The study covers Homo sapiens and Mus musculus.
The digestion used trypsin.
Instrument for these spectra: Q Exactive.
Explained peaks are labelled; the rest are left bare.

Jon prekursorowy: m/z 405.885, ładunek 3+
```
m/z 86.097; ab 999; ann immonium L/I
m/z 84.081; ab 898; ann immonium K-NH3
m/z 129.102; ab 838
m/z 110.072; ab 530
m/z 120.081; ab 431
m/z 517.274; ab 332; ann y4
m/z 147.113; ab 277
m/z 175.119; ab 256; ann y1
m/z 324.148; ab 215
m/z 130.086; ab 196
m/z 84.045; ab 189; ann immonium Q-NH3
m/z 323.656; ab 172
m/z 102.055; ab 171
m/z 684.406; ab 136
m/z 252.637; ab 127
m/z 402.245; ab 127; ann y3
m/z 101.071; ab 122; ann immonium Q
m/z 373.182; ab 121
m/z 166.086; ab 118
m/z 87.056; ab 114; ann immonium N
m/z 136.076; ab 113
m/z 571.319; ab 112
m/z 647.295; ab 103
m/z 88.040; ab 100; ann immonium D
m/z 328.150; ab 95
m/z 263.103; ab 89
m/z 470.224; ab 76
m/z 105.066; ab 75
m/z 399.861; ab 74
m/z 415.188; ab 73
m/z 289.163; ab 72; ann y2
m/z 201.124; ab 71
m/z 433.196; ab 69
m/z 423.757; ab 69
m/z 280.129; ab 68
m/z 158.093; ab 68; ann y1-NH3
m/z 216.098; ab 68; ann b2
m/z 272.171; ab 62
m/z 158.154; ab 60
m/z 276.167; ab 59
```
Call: SQKQNIDINR
Match confidence: 0.99
Chemical formula: C49H86N18O18 | Theoretical neutral mass: 1214.6367 Da | Share of listed intensity explained: 42% | Bond coverage: 5 of 9 | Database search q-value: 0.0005 | Protein match: Dedicator of cytokinesis protein 1 (DOCK1, Q14185) | Residues: 204-213 | Precursor neutral mass: 1214.633 Da | Order not fixed by the main ion series: S1-Q2, K3-I6